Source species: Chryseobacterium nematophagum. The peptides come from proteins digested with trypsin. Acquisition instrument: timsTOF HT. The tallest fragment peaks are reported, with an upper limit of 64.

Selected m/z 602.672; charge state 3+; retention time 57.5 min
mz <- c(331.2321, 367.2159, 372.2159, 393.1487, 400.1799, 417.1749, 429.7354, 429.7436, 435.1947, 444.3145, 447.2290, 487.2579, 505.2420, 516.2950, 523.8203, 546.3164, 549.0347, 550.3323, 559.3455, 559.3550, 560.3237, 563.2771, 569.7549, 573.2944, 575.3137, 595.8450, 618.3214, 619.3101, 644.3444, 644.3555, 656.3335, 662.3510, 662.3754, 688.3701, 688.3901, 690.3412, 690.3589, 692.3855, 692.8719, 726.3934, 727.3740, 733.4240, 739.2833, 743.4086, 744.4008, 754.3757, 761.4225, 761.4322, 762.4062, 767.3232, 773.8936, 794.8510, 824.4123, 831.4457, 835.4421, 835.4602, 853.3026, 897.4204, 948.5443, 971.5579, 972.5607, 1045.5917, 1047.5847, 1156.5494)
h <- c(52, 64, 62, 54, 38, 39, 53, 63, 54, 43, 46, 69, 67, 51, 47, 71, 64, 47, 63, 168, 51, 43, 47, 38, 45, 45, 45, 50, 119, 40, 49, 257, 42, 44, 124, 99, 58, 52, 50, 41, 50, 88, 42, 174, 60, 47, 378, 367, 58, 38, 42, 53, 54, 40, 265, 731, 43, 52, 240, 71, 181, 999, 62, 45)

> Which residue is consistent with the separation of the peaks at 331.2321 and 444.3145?
The difference is 113.0824, which corresponds to leucine or isoleucine (L/I), residue mass 113.0841.

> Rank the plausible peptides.
VKFEASVPLFEDILAK
Match confidence: high

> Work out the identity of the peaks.
y(9) 1045.59, y(7) 835.46, b(7) 761.42, b(6) 662.35, y(8) 948.54, b(7)-H2O 743.41, y(6) 688.39, b(6)-H2O 644.34, a(7) 733.42, b(9) 971.56, b(4)-NH3 487.26, b(8)^2 429.74, y(5) 559.35, b(7)-NH3 744.40, y(3) 331.23, b(5) 575.31, y(4) 444.31

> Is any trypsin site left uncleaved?
Total missed: 1 (after K2).